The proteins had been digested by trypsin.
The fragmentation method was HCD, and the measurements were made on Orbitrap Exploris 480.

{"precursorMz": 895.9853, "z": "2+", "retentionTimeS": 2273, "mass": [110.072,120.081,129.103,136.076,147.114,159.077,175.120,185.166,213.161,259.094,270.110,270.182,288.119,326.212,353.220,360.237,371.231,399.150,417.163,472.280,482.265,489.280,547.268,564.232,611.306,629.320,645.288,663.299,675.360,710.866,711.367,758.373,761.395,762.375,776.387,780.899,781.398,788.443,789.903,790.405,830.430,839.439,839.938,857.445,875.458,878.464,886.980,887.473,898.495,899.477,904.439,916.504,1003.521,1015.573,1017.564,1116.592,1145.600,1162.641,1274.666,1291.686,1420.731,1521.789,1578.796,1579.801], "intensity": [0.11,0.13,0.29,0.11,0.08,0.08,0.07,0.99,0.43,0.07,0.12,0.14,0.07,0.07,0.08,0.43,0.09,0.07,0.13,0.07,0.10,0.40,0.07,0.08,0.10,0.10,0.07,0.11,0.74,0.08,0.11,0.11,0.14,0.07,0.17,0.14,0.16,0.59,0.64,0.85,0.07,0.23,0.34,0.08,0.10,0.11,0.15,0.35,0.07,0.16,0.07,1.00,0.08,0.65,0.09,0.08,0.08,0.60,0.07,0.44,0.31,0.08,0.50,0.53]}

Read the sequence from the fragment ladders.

The precursor is at m/z 895.9853, its charge is 2+, and its neutral mass is 1789.956 Da.

The y ions, taken from the C-terminus, build up from water plus a proton (19.018):
y1 147.114: +128.096 = K
y3 360.237: +213.123 = a gap that fits G + R, or N + V (order open)
y4 489.280: +129.043 = E
y5 675.360: +186.080 = W
y6 788.443: +113.083 = L/I
y7 916.504: +128.061 = Q
y8 1015.573: +99.069 = V
y9 1162.641: +147.068 = F
y10 1291.686: +129.045 = E
y11 1420.731: +129.045 = E
y12 1521.789: +101.058 = T
y13 1578.796: +57.007 = G
Intact peptide (MH+) less the final y ion: 212.17 = a gap that fits L/I + V (order open)

With a proton (1.007) as the starting point, the b ladder from the N-terminus reads:
b2 213.161: +212.154 = a gap that fits L/I + V (order open)
b3 270.182: +57.021 = G
b4 371.231: +101.049 = T
b6 629.320: +258.089 = tentatively E + E
b7 776.387: +147.067 = F
b8 875.458: +99.071 = V
b9 1003.521: +128.063 = Q
b10 1116.592: +113.071 = L/I

That gives [gap 212.154]GTEEFVQLWE[gap 213.123]K; these steps do not settle the rest. Each L may be isoleucine.

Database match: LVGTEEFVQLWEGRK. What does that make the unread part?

212.154: LV, 212.152 by calculation
213.123: GR, 213.123 by calculation
The whole peptide comes to 1789.936 Da, against 1789.956 measured.

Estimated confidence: 0.99
Ions assigned: 147.114 -> y1, 360.237 -> y3, 489.280 -> y4, 675.360 -> y5, 788.443 -> y6, 916.504 -> y7, 1015.573 -> y8, 1162.641 -> y9, 1291.686 -> y10, 1420.731 -> y11, 710.866 -> y11++, 1521.789 -> y12, 761.395 -> y12++, 1578.796 -> y13, 789.903 -> y13++, 839.439 -> y14++, 213.161 -> b2, 270.182 -> b3, 371.231 -> b4, 629.320 -> b6, 776.387 -> b7, 875.458 -> b8, 1003.521 -> b9, 1116.592 -> b10, 129.103 -> y1-H2O, 898.495 -> y7-H2O, 899.477 -> y7-NH3, 1274.666 -> y10-NH3, 780.899 -> y13-H2O++, 781.398 -> y13-NH3++, 830.430 -> y14-H2O++, 353.220 -> b4-H2O, 482.265 -> b5-H2O, 611.306 -> b6-H2O, 758.373 -> b7-H2O, 857.445 -> b8-H2O, 185.166 -> a2, 886.980 -> precursor-H2O++, 887.473 -> precursor-NH3++, 159.077 -> int GT, 259.094 -> int EE, 270.110 -> int GTE-H2O, 288.119 -> int GTE, 417.163 -> int GTEE, 120.081 -> immonium F, 711.367 -> y11++ isotope, 790.405 -> y13++ isotope, 839.938 -> y14++ isotope, 1579.801 -> y13 isotope